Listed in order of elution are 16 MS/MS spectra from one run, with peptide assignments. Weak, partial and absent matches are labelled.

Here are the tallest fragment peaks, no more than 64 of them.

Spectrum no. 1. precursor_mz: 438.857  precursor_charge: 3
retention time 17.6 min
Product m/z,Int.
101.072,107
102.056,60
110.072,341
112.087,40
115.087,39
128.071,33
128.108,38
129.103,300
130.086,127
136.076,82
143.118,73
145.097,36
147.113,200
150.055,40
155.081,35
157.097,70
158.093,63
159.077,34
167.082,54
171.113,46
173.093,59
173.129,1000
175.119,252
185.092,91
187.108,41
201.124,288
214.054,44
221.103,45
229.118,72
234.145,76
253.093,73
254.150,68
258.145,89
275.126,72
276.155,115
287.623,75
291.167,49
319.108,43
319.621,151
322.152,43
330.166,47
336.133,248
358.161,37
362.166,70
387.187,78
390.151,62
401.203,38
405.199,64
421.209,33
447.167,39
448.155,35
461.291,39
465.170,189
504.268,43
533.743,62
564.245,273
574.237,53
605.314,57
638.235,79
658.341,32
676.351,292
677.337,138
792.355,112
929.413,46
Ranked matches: {"TM[Oxidation]HHDIVEC[Carbamidomethyl]R[Deamidated]": "outside chance, 25%"}
Matched peaks: 102.056 imm E; 110.072 imm H; 158.093 y1-H2O; 159.077 y1-NH3; 185.092 b2-CH4SO; 319.108 y2-NH3; 319.621 b5++; 322.152 b3-CH4SO; 330.166 y5-H2O++; 336.133 y2; 390.151 HHD internal; 447.167 y3-H2O; 533.743 y8++; 564.245 y4; 574.237 b5-CH4SO; 638.235 b5; 792.355 y6; 929.413 y7

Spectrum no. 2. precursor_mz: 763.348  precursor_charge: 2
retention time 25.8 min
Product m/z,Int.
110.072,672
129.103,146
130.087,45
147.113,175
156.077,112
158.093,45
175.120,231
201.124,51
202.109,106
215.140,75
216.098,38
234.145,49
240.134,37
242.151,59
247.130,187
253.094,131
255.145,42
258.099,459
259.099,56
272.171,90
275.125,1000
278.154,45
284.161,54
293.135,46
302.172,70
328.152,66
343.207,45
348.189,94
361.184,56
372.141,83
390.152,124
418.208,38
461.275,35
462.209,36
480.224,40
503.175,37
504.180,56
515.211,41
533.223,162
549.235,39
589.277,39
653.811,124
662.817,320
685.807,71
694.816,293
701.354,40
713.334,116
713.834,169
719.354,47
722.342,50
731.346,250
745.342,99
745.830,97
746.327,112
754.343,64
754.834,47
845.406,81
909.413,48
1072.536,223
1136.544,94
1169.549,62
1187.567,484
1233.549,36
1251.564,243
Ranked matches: {"HHN[Deamidated]GGIGSGISM[Oxidation]GER": "favoured, 80%"}
Matched peaks: 110.072 imm H; 158.093 y1-NH3; 175.120 y1; 201.124 IS internal; 247.130 a2; 253.094 HN[Deamidated] internal; 275.125 b2; 361.184 y3; 372.141 b3-H2O; 390.152 b3; 662.817 y14-CH4SO++; 685.807 y14-H2O++; 694.816 y14++; 701.354 y7-CH4SO; 731.346 p-CH4SO++; 754.343 p-H2O++; 754.834 p-NH3++; 909.413 y9; 1072.536 y12-CH4SO; 1136.544 y12; 1187.567 y13-CH4SO; 1233.549 y13-H2O; 1251.564 y13

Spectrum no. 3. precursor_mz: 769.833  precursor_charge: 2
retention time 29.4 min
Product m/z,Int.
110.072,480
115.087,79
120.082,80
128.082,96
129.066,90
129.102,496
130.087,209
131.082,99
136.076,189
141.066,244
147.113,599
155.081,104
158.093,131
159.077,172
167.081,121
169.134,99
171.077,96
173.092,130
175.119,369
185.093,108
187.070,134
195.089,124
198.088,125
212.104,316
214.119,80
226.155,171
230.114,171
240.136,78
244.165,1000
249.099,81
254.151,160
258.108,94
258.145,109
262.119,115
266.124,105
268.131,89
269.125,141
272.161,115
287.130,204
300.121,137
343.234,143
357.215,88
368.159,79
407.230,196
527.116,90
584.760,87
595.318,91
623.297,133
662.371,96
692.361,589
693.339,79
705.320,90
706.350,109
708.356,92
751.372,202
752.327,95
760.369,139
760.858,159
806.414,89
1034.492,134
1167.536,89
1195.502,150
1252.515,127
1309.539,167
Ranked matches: {"GTAGGC[Carbamidomethyl]NN[Deamidated]NPSTYPK": "uncertain, 50%", "GTAGGC[Carbamidomethyl]N[Deamidated]NNPSTYPK": "uncertain, 40%", "GTAGGC[Carbamidomethyl]NNN[Deamidated]PSTYPK": "outside chance, 5%"}
These differ only in where the modification sits.
Matched peaks for the leading candidate: 129.066 AG internal; 129.102 y1-H2O; 130.087 y1-NH3; 131.082 a2; 136.076 imm Y; 141.066 b2-H2O; 147.113 y1; 155.081 TA-H2O internal; 159.077 b2; 167.081 PS-H2O internal; 173.092 TA internal; 185.093 PS internal; 212.104 b3-H2O; 226.155 y2-H2O; 230.114 b3; 244.165 y2; 269.125 b4-H2O; 287.130 b4; 407.230 y3; 595.318 y5; 692.361 y6; 806.414 y7; 1195.502 y10; 1252.515 y11; 1309.539 y12

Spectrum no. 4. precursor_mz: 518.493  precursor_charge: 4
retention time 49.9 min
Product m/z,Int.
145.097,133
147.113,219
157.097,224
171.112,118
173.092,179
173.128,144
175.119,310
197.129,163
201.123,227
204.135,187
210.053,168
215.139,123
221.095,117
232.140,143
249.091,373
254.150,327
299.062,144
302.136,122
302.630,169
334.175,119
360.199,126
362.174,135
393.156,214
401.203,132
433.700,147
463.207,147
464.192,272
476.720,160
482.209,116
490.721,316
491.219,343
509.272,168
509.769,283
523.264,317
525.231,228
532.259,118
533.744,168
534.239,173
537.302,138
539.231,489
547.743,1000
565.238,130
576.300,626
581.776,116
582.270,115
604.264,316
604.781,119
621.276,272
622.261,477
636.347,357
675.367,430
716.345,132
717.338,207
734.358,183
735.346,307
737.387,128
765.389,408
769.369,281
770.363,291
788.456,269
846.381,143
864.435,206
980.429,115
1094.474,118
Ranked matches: unidentified

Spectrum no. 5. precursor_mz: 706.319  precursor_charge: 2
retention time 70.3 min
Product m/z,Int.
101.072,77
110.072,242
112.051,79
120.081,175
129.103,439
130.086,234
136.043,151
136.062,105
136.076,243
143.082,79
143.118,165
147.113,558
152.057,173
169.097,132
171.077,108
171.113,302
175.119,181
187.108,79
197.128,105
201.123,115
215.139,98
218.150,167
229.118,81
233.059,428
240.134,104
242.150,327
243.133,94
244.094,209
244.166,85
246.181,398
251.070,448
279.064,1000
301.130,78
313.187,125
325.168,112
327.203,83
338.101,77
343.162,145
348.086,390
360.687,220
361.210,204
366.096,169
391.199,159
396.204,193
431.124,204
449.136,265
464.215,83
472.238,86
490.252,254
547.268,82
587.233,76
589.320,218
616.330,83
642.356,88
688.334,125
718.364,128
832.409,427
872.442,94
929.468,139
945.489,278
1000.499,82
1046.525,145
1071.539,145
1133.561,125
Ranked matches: {"M[Dioxidation]DSTLNEVEDVK": "probable, 85%"}
Matched peaks: 129.103 y1-H2O; 130.086 y1-NH3; 136.043 a1; 147.113 y1; 197.128 TL-H2O internal; 201.123 EV-CO internal; 215.139 TL internal; 229.118 EV internal; 244.094 NE internal; 246.181 y2; 251.070 a2; 279.064 b2; 338.101 a3; 343.162 NEV internal; 348.086 b3-H2O; 361.210 y3; 366.096 b3; 449.136 b4-H2O; 472.238 y4-H2O; 490.252 y4; 589.320 y5; 718.364 y6; 832.409 y7; 945.489 y8; 1046.525 y9; 1133.561 y10

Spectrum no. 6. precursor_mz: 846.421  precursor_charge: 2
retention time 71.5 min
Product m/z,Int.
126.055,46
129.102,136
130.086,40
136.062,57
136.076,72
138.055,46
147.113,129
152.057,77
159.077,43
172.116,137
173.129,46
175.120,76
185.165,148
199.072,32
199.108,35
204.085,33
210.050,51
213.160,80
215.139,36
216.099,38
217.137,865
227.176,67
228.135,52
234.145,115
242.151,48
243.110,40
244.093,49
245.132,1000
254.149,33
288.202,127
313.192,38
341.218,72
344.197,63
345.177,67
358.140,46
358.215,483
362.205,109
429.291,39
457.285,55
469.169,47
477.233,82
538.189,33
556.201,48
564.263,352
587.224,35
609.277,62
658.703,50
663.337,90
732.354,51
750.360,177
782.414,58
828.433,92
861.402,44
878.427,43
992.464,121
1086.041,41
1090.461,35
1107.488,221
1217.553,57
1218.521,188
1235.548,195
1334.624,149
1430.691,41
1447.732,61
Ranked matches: {"MILVQDNQSVSDQSK": "secure, 99%"}
Matched peaks: 129.102 y1-H2O; 130.086 y1-NH3; 147.113 y1; 185.165 LV-CO internal; 213.160 LV internal; 216.099 QS internal; 217.137 a2; 227.176 IL internal; 228.135 VQ internal; 234.145 y2; 243.110 NQ internal; 244.093 QD internal; 245.132 b2; 341.218 LVQ internal; 344.197 y3-H2O; 345.177 y3-NH3; 358.215 b3; 362.205 y3; 429.291 a4; 457.285 b4; 477.233 y4; 564.263 y5; 609.277 y11-H2O++; 663.337 y6; 732.354 y7-H2O; 750.360 y7; 861.402 y8-NH3; 878.427 y8; 992.464 y9; 1090.461 y10-NH3; 1107.488 y10; 1217.553 y11-H2O; 1218.521 y11-NH3; 1235.548 y11; 1334.624 y12; 1430.691 y13-NH3

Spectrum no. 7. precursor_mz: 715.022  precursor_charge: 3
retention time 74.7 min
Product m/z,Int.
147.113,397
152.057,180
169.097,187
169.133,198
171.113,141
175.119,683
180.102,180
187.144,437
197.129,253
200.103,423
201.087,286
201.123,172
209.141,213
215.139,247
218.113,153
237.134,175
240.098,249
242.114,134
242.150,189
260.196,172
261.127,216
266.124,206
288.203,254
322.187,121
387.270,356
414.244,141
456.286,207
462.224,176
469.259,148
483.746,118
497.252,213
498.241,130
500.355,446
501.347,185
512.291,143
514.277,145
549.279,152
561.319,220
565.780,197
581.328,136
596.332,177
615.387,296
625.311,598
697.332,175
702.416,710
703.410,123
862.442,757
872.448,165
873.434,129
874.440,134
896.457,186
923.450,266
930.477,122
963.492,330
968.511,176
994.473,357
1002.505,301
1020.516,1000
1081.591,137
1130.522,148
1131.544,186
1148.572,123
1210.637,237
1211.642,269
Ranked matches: {"IM[Oxidation]VHQPSGGAQGTC[Carbamidomethyl]SDIVIR picked at isotope +1": "secure, 98%"}
Matched peaks: 175.119 y1; 197.129 b2-CH4SO; 200.103 AQ internal; 209.141 VH-CO internal; 237.134 VH internal; 242.114 PSG internal; 261.127 b2; 266.124 HQ internal; 288.203 y2; 387.270 y3; 462.224 b9++; 469.259 a4; 497.252 b4; 500.355 y4; 565.780 y10-H2O++; 615.387 y5; 625.311 b5; 702.416 y6; 862.442 y7; 923.450 b9; 930.477 b10-CH4SO; 963.492 y8; 994.473 b10; 1002.505 y9-H2O; 1020.516 y9; 1131.544 y10-NH3; 1148.572 y10

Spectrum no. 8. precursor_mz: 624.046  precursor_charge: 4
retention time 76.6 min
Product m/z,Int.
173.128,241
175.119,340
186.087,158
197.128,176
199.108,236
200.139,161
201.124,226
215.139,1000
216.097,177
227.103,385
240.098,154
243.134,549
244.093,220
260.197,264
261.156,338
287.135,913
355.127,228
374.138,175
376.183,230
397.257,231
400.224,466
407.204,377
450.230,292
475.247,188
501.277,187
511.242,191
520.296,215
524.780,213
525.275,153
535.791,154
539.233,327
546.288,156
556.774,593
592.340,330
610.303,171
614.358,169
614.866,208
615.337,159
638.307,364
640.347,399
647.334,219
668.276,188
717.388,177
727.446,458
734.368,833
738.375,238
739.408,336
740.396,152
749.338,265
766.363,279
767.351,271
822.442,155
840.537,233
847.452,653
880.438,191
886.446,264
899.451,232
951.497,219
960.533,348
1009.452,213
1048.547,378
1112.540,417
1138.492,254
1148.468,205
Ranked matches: {"IEGASHWVQQDEPEM[Oxidation]VNEHIK picked at isotope +1": "probable, 90%"}
Matched peaks: 215.139 a2; 216.097 GAS internal; 243.134 b2; 260.197 y2; 374.138 PEM[Oxidation] internal; 397.257 y3; 556.774 y9++; 640.347 y5; 739.408 y6; 822.442 y7-CH4SO; 880.438 b8; 886.446 y7; 1009.452 y16-NH3++; 1048.547 y9-CH4SO; 1112.540 y9

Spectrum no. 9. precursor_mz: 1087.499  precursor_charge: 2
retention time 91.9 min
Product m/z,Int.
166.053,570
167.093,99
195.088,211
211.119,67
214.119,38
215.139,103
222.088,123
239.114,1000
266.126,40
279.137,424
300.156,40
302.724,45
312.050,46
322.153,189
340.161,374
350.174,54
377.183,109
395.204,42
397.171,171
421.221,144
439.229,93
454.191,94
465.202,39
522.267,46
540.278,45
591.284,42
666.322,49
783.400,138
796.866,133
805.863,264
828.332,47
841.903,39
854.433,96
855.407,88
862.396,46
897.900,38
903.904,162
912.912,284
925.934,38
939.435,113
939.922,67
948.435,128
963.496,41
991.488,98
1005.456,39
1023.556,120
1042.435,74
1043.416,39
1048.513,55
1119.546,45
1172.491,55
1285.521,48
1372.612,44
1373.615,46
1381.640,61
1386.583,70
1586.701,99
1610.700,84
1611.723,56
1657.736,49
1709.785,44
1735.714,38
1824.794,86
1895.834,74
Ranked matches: {"THTVTSGVAHGAFDNDVDALM[Oxidation]": "secure, 99%"}
Matched peaks: 166.053 y1; 167.093 HG-CO internal; 195.088 HG internal; 211.119 a2; 215.139 y2-CH4SO; 239.114 b2; 266.126 AHG internal; 279.137 y2; 300.156 DAL internal; 322.153 b3-H2O; 340.161 b3; 350.174 y3; 421.221 b4-H2O; 439.229 b4; 465.202 y4; 522.267 b5-H2O; 540.278 b5; 666.322 b7-H2O; 783.400 b8; 796.866 b16-H2O++; 805.863 b16++; 854.433 b9; 855.407 b17++; 903.904 b18-H2O++; 912.912 b18++; 939.435 b19-H2O++; 939.922 b19-NH3++; 948.435 b19++; 963.496 a10; 991.488 b10; 1048.513 b11; 1119.546 b12; 1381.640 b14; 1610.700 b16; 1709.785 b17; 1824.794 b18; 1895.834 b19

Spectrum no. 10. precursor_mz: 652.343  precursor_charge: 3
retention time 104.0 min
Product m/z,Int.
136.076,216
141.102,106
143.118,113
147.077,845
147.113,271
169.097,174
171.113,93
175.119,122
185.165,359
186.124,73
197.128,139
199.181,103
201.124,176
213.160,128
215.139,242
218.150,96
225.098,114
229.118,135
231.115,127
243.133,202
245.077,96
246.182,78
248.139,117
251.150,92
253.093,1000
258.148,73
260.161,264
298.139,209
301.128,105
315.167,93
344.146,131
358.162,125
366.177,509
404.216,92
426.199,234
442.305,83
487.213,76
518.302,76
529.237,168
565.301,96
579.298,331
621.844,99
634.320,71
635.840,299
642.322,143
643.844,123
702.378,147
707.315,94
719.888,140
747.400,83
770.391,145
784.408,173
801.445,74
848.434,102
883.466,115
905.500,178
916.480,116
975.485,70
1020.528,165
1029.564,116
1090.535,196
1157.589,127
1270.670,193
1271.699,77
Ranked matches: {"DHIYLQLHHLPAEQLQ": "secure, 99%"}
Matched peaks: 136.076 imm Y; 141.102 PA-CO internal; 147.077 y1; 169.097 PA internal; 225.098 a2; 243.133 y2-NH3; 251.150 HI internal; 253.093 b2; 260.161 y2; 298.139 PAE internal; 366.177 b3; 426.199 PAEQ internal; 518.302 IYLQ internal; 529.237 b4; 579.298 b9++; 635.840 b10++; 642.322 b5; 719.888 b12++; 770.391 b6; 784.408 b13++; 848.434 b14++; 883.466 b7; 1020.528 b8; 1157.589 b9; 1270.670 b10

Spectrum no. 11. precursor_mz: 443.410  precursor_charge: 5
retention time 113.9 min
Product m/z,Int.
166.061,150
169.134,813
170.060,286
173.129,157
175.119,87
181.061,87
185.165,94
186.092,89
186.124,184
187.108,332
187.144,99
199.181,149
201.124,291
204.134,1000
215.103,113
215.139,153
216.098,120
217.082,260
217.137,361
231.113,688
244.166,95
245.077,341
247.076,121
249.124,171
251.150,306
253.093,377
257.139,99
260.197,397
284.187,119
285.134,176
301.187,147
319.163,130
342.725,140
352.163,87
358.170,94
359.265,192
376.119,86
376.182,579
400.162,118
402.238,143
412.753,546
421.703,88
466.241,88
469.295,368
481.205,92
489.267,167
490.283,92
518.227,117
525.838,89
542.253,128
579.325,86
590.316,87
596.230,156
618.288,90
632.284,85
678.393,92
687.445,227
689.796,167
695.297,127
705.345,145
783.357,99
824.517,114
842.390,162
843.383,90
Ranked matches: {"LMDEVHDVFHFHDTLGDGK picked at isotope +1": "secure, 99%"}
Matched peaks: 186.124 y2-H2O; 187.108 y2-NH3; 204.134 y2; 217.137 a2; 319.163 y3; 352.163 VHD internal; 358.170 y4-H2O; 376.119 MDE internal; 376.182 y4; 400.162 FHD internal; 421.703 y8++; 481.205 DEVH internal; 489.267 y5; 542.253 y14+++; 590.316 y6; 618.288 y16+++; 705.345 y7; 842.390 y8

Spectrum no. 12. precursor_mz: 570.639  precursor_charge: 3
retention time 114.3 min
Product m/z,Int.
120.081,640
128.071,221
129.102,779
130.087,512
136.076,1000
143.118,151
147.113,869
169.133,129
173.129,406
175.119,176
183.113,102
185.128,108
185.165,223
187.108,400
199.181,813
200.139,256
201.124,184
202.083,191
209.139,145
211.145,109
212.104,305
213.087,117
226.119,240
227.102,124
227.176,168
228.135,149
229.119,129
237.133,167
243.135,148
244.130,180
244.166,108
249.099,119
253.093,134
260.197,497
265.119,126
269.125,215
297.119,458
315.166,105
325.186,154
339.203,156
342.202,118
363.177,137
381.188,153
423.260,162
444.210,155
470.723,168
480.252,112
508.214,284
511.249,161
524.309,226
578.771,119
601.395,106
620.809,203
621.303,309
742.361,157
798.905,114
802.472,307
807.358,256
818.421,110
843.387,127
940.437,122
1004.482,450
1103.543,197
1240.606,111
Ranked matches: {"ILGK[Carboxymethyl]HVADYMTYLK": "favoured, 70%"}
Matched peaks: 129.102 y1-H2O; 130.087 y1-NH3; 136.076 imm Y; 147.113 y1; 199.181 a2; 227.176 b2; 260.197 y2; 381.188 GK[Carboxymethyl]H internal; 423.260 y3; 524.309 y4; 620.809 y10++; 742.361 y12++; 798.905 y13++; 818.421 y6; 1004.482 y8; 1103.543 y9; 1240.606 y10

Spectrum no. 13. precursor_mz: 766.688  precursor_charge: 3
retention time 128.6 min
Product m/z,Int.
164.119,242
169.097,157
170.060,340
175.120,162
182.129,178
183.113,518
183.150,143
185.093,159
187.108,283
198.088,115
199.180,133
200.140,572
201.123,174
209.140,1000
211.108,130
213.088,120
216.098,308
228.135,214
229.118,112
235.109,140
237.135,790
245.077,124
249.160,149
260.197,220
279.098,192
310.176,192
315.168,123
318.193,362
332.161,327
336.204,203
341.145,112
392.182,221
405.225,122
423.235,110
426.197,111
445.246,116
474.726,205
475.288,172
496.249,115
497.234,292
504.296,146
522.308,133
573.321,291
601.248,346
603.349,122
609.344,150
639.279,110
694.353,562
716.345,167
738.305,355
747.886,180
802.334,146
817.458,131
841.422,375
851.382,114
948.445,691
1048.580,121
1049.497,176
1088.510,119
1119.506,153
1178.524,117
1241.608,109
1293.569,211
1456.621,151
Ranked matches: {"HVVSVGDFYDETPLHC[Carbamidomethyl]MYK picked at isotope +1": "secure, 99%"}
Matched peaks: 169.097 VS-H2O internal; 187.108 VS internal; 209.140 a2; 237.135 b2; 245.077 DE internal; 279.098 YD internal; 310.176 y2; 318.193 b3-H2O; 336.204 b3; 405.225 b4-H2O; 423.235 b4; 426.197 y6++; 474.726 y7++; 504.296 b5-H2O; 522.308 b5; 601.248 y4; 639.279 PLHC[Carbamidomethyl]M internal; 694.353 b7; 738.305 y5; 802.334 PLHC[Carbamidomethyl]MY internal; 841.422 b8; 851.382 y6; 948.445 y7; 1049.497 y8; 1119.506 b10; 1178.524 y9; 1293.569 y10; 1456.621 y11

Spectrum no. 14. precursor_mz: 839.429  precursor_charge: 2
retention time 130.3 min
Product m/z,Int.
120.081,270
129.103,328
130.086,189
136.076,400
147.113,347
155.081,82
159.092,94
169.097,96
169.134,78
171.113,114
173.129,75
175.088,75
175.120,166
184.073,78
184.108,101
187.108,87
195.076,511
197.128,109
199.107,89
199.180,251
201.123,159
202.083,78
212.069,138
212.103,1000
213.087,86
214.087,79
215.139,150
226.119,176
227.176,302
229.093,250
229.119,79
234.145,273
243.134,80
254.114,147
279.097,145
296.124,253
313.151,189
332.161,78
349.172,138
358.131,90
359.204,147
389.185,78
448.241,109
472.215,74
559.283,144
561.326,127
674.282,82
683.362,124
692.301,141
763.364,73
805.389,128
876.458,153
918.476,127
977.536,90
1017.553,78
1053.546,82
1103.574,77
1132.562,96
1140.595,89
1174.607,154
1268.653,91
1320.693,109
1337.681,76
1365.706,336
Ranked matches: {"NPTPGAYTW[Oxidation]ILVDSK": "favoured, 70%"}
Matched peaks: 129.103 y1-H2O; 130.086 y1-NH3; 136.076 imm Y; 147.113 y1; 155.081 PG internal; 159.092 imm W; 171.113 PT-CO internal; 184.108 a2; 195.076 b2-NH3; 199.107 PT internal; 199.180 IL-CO internal; 212.103 b2; 226.119 PGA internal; 227.176 IL internal; 234.145 y2; 296.124 b3-NH3; 313.151 b3; 349.172 y3; 389.185 PGAY internal; 448.241 y4; 561.326 y5; 683.362 y12++; 692.301 PGAYTW[Oxidation] internal; 977.536 y8; 1140.595 y9; 1268.653 y11; 1365.706 y12

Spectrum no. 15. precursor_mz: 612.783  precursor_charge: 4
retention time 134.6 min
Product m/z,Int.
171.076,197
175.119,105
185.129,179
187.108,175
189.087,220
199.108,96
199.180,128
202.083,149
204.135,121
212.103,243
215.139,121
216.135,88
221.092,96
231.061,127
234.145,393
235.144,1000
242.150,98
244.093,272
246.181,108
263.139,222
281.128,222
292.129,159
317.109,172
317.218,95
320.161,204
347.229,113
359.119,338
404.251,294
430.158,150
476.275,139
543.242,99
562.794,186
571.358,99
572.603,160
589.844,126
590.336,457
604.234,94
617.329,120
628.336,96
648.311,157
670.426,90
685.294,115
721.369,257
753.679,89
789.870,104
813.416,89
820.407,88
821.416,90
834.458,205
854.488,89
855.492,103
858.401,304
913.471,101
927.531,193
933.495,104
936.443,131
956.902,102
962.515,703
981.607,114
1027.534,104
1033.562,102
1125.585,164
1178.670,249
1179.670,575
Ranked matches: {"STSNDAGVHDDDMERILDELSK picked at isotope +1": "probable, 90%"}
Matched peaks: 171.076 b2-H2O; 189.087 b2; 216.135 y2-H2O; 234.145 y2; 347.229 y3; 476.275 y4; 572.603 y14+++; 617.329 y10++; 648.311 y17+++; 753.679 y20+++; 789.870 y13++; 858.401 y14++; 936.443 y16++

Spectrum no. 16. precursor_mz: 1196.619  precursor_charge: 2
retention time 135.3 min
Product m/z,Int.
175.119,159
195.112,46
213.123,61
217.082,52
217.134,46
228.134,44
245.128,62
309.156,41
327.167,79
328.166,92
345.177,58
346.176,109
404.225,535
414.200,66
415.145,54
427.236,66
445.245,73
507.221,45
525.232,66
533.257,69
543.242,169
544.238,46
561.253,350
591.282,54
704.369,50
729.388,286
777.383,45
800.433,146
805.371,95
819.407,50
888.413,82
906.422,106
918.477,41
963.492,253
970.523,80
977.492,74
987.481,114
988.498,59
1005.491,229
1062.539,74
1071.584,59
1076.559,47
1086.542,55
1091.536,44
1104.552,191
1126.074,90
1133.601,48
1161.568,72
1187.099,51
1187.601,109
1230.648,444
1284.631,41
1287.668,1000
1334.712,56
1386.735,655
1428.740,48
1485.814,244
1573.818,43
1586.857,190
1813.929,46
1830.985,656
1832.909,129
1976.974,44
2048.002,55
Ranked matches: {"KSESEPFTVVGPAVYAPLDSAAR picked at isotope +1": "secure, 99%"}
Matched peaks: 175.119 y1; 217.082 SE internal; 217.134 PF-CO internal; 245.128 PF internal; 327.167 b3-H2O; 328.166 PFT-H2O internal; 345.177 b3; 346.176 PFT internal; 404.225 y4; 414.200 b4-H2O; 445.245 PFTV internal; 533.257 a5; 543.242 b5-H2O; 561.253 b5; 729.388 y7; 777.383 a7; 800.433 y8; 805.371 b7; 888.413 b8-H2O; 906.422 b8; 963.492 y9; 977.492 a9; 987.481 b9-H2O; 1005.491 b9; 1076.559 a10; 1086.542 b10-H2O; 1104.552 b10; 1133.601 y11; 1161.568 b11; 1187.099 p-H2O++; 1187.601 p-NH3++; 1230.648 y12; 1287.668 y13; 1386.735 y14; 1428.740 b14; 1485.814 y15; 1586.857 y16; 1813.929 y18-NH3; 1830.985 y18

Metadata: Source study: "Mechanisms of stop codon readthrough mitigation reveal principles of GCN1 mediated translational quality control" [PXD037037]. The study's record names Caenorhabditis elegans and Homo sapiens. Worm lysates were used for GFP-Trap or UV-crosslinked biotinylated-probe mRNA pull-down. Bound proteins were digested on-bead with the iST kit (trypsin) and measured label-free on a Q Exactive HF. Peptides were produced with trypsin as the protease. Peptides were fragmented with HCD and the spectra were recorded on Q Exactive HF.